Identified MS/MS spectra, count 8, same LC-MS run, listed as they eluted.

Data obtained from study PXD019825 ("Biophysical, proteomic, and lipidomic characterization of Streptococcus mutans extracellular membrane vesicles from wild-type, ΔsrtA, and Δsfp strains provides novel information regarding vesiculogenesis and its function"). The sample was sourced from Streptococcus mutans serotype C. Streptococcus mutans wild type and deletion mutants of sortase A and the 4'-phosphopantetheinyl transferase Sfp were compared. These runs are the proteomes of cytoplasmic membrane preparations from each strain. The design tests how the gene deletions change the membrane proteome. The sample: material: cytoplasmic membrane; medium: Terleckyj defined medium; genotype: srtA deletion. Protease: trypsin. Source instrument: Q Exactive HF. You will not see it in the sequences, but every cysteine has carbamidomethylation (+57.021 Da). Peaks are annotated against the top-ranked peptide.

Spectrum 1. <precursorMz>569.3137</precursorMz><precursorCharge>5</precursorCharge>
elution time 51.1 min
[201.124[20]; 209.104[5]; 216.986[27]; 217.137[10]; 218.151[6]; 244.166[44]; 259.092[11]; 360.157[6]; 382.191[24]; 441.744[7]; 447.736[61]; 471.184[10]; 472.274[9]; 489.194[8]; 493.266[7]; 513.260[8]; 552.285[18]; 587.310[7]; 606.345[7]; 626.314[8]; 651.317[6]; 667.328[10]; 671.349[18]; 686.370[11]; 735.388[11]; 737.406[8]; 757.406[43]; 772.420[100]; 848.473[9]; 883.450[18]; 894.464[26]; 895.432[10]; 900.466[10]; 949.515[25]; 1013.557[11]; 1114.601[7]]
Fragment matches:
218.151 → y2 +AK
493.266 → y5 +SST
606.345 → y6 +L
735.388 → y7 +E
848.473 → y8 +L
949.515 → y9 +T
201.124 → b2 +VT
894.464 → y17-H2O 2+
Proposed sequence: VTSTAGHAIKANSLEADKVTLELSSTAK
Confidence: good
Theoretical neutral mass: 2841.5084 Da | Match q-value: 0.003 | Source protein: Carbohydrate-binding domain-containing protein (IGS65_007965, A0AAX1K1I4) | Precursor neutral mass: 2841.532 Da | Residues whose order the peaks leave open: V1-T2, S3-V19, S24-T26, A27-K28

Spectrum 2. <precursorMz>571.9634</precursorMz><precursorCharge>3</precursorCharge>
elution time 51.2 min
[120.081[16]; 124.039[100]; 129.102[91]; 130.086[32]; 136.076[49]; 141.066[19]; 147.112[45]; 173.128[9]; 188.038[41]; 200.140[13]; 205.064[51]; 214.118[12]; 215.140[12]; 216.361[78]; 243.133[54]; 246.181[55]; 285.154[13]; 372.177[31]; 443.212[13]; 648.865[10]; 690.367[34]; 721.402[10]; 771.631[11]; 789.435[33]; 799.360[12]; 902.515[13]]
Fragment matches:
147.112 → y1 +K
246.181 → y2 +V
690.367 → y6
789.435 → y7 +V
902.515 → y8 +L
648.865 → y12 2+
205.064 → b2 +GM[Oxidation]
129.102 → y1-H2O
130.086 → y1-NH3
141.066 → b2-CH4SO
285.154 → int VNA
443.212 → int VEDV
Proposed sequence: GM[Oxidation]VNAVSHLVTVEDVK
Confidence: good
Theoretical neutral mass: 1712.8767 Da | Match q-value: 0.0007 | Source protein: Large ribosomal subunit protein uL30 (rpmD, Q8DS30) | Precursor neutral mass: 1712.868 Da | Residues whose order the peaks leave open: G1-M2, V3-N4, A5-H8, T11-D14

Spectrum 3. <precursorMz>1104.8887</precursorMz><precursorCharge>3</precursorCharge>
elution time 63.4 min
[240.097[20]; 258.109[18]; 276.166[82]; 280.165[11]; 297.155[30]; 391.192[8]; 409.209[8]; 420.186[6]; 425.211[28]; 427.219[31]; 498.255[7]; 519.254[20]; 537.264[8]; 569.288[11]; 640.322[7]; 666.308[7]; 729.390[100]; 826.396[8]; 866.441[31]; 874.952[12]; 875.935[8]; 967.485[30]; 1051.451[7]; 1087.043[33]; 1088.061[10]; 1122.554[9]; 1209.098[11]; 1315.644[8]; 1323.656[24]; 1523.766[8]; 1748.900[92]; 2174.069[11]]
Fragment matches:
276.166 → y2 +TR
391.192 → y3 +D
729.390 → y7
866.441 → y8 +H
967.485 → y9 +T
1323.656 → y12 +EQV
1523.766 → y14 +TV
1748.900 → y16 +PQ
874.952 → y16 2+
1087.043 → y20 2+
1122.554 → y21 2+ +A
258.109 → b2 +EQ
826.396 → b8
425.211 → y8-NH3 2+
240.097 → b2-H2O
537.264 → b5-H2O
666.308 → b6-H2O
297.155 → int APQ
427.219 → int PTVE
498.255 → int PTVEA
569.288 → int PTVEAA
Proposed sequence: EQPTVEAAATAAPQAQPQTVEQVTHPAAVDTR
Confidence: good
Theoretical neutral mass: 3311.6382 Da | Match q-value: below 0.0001 | Source protein: Translation initiation factor IF-2 (infB, Q8DVP9) | Precursor neutral mass: 3311.644 Da | Residues whose order the peaks leave open: E1-Q2, P3-A8, A9-A11, P13-Q16, P17-Q18, T19-V20, E21-V23, P26-V29, T31-R32

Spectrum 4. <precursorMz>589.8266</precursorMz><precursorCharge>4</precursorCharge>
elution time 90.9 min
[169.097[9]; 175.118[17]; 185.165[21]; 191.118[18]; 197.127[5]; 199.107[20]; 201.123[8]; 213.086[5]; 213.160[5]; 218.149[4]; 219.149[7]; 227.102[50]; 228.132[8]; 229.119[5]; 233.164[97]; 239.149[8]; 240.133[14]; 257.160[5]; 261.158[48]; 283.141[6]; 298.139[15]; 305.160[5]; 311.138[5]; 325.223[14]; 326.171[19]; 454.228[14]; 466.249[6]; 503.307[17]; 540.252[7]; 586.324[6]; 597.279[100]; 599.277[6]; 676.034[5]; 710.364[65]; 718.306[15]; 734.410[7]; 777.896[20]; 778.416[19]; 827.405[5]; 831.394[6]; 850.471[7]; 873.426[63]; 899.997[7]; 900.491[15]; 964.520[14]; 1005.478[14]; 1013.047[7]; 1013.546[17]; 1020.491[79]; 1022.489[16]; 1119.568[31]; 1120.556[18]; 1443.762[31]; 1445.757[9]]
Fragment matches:
175.118 → y1 +R
540.252 → y4 +SMF
597.279 → y5 +G
710.364 → y6 +I
873.426 → y7 +Y
1020.491 → y8 +F
1119.568 → y9 +V
1443.762 → y12 +PVK
850.471 → y14 2+ +QK
899.997 → y15 2+ +V
964.520 → y16 2+ +E
1013.047 → y17 2+ +P
261.158 → b2 +LF
305.160 → y2-NH3
900.491 → b16-NH3 2+
233.164 → a2
169.097 → int AP
197.127 → int PV
199.107 → int PE-CO
201.123 → int EV-CO
227.102 → int PE
228.132 → int VQ
229.119 → int EV
257.160 → int QK
283.141 → int FY-CO
298.139 → int APE
311.138 → int FY
325.223 → int KPV
326.171 → int PEV
454.228 → int PEVQ
Proposed sequence: LFAPEVQKPVKVFYIGSMFR
Confidence: firm
Theoretical neutral mass: 2355.2813 Da | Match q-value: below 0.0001 | Source protein: Histidine--tRNA ligase (hisS, Q8CWW2) | Precursor neutral mass: 2355.277 Da | Residues whose order the peaks leave open: L1-F2, Q7-K8, P9-K11, S17-F19

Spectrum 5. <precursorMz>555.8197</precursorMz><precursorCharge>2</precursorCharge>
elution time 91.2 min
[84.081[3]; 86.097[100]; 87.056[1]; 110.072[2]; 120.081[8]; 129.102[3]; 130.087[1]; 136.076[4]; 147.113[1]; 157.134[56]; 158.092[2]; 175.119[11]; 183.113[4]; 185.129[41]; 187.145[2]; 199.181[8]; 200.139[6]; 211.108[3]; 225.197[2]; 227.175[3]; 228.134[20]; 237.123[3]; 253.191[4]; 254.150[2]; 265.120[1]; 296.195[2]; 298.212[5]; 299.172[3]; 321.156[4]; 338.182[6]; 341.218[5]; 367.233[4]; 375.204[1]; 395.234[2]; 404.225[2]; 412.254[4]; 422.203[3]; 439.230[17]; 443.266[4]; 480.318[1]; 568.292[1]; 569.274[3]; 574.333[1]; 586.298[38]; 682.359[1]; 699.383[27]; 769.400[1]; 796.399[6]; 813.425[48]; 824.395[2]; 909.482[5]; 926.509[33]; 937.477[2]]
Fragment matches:
175.119 → y1 +R
338.182 → y2 +Y
439.230 → y3 +T
586.298 → y4 +F
699.383 → y5 +L
813.425 → y6 +N
926.509 → y7 +L
185.129 → b2 +AL
298.212 → b3 +L
412.254 → b4 +N
158.092 → y1-NH3
321.156 → y2-NH3
422.203 → y3-NH3
568.292 → y4-H2O
569.274 → y4-NH3
682.359 → y5-NH3
796.399 → y6-NH3
909.482 → y7-NH3
157.134 → a2
199.181 → int LL-CO
200.139 → int LN-CO
227.175 → int LL
228.134 → int LN
237.123 → int TY-CO
265.120 → int TY
341.218 → int LLN
375.204 → int NLF
86.097 → imm(L/I)
87.056 → imm(N)
120.081 → imm(F)
136.076 → imm(Y)
Proposed sequence: ALLNLFTYR
Confidence: firm
Theoretical neutral mass: 1109.6233 Da | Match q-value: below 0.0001 | Source protein: Sucrose phosphorylase (gtfA, P10249) | Precursor neutral mass: 1109.625 Da | Residues whose order the peaks leave open: A1-L2

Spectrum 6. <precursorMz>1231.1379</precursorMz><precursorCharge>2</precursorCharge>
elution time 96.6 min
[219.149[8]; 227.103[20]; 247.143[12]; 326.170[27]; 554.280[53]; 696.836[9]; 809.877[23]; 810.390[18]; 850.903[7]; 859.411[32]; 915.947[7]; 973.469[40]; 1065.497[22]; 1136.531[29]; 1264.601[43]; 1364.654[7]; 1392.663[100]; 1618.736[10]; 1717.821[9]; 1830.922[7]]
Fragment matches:
247.143 → b2 +VF
1065.497 → b10
1136.531 → b11 +A
1264.601 → b12 +Q
1392.663 → b13 +Q
696.836 → b13 2+
1618.736 → b15 +PE
809.877 → b15 2+
1717.821 → b16 +V
859.411 → b16 2+
1830.922 → b17 +L
915.947 → b17 2+
973.469 → b18 2+ +D
850.903 → b16-NH3 2+
219.149 → a2
227.103 → int PE
326.170 → int PEV
554.280 → int PEVLD
Proposed sequence: VFVGSEHTHAAQQPEVLDITGLI
Confidence: good
Theoretical neutral mass: 2460.2649 Da | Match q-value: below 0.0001 | Source protein: Large ribosomal subunit protein uL13 (rplM, A0AAX1K2P0) | Precursor neutral mass: 2460.261 Da | Residues whose order the peaks leave open: V1-F2, V3-A10, P14-E15, I19-I23

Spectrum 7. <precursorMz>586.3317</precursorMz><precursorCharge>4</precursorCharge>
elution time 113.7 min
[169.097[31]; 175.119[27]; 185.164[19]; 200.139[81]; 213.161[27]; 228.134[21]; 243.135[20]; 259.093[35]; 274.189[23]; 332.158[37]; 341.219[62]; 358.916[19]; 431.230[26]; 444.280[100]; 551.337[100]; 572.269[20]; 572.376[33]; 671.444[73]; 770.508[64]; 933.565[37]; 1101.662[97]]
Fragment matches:
444.280 → y4
572.376 → y5 +K
671.444 → y6 +V
770.508 → y7 +V
933.565 → y8 +Y
1101.662 → y10 +PA
551.337 → y10 2+
228.134 → b2 +NL
341.219 → b3 +L
200.139 → a2
169.097 → int PA
185.164 → int LV-CO
213.161 → int LV
243.135 → int EL
259.093 → int EE
332.158 → int PAY
431.230 → int PAYV
Proposed sequence: NLLVELGLEEMPAYVVKPSIK
Confidence: good
Theoretical neutral mass: 2341.2967 Da | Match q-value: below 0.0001 | Source protein: Glycine--tRNA ligase beta subunit (glyS, Q8CWY5) | Precursor neutral mass: 2341.298 Da | Residues whose order the peaks leave open: N1-L2, V4-M11, P12-A13, P18-K21

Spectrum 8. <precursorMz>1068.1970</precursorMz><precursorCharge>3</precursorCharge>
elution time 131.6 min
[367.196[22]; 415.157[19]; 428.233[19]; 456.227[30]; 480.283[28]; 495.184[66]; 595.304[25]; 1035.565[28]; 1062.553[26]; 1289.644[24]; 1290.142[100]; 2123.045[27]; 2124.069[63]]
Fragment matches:
367.196 → y3 +GYK
480.283 → y4 +L
595.304 → y5 +D
1035.565 → y9
2123.045 → y18
1289.644 → y23 2+
415.157 → b4
495.184 → b5-NH3
456.227 → int PMAGV
Proposed sequence: NADNPIPMAGVPYHSAQQYIDVLIDLGYK
Confidence: good
Theoretical neutral mass: 3201.5805 Da | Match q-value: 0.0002 | Source protein: DNA mismatch repair protein MutS (mutS, Q8DRW8) | Precursor neutral mass: 3201.569 Da | Residues whose order the peaks leave open: N1-N4, P5-I6, P7-V11, P12-I20, D21-I24, G27-K29